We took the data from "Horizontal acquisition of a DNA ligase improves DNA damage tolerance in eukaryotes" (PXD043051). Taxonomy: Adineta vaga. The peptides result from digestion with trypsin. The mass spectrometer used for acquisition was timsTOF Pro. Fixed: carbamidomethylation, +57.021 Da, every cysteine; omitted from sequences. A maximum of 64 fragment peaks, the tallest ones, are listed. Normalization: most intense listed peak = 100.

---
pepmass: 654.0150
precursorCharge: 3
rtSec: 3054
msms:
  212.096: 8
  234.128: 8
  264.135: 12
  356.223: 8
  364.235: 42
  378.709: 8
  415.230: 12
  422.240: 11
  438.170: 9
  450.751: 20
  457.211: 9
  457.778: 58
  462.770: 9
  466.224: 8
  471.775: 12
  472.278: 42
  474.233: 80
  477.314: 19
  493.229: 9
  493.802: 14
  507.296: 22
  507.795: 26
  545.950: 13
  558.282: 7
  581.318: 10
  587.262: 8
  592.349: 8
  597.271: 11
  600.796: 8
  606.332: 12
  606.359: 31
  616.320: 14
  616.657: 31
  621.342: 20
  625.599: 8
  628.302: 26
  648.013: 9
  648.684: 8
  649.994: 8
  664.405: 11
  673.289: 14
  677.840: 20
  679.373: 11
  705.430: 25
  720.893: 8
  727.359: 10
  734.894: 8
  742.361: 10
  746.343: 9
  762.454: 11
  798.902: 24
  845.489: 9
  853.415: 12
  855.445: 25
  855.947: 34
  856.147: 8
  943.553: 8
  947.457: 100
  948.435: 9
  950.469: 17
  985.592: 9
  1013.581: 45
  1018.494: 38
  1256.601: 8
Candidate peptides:
1. LHIIEVGT[-18.0106]PAPDNQAFQK: 0.65
2. LHILEVGT[-18.0106]PAPDNQAFQK: 0.25
Neutral mass: 1959.023 Da
Interpreted peaks (first sequence): 422.240 y3 +FQK, 621.342 y5 +QA, 947.457 y8 +PDN, 474.233 y8 2+, 1018.494 y9 +A, 558.282 y10 2+ +P, 628.302 y12 2+ +GT[-18.0106], 677.840 y13 2+ +V, 742.361 y14 2+ +E, 798.902 y15 2+ +I, 855.445 y16 2+ +I, 616.320 y17 3+ +H, 364.235 b3 +LHI, 477.314 b4 +I, 606.359 b5 +E, 705.430 b6 +V, 762.454 b7 +G, 845.489 b8 +T[-18.0106], 471.775 b9 2+ +P, 1013.581 b10 +A, 507.296 b10 2+, 462.770 b9-H2O 2+, 648.013 prec-H2O 3+, 673.289 PDNQAF internal, 507.795 b10 2+ isotope, 616.657 y17 3+ isotope, 855.947 y16 2+ isotope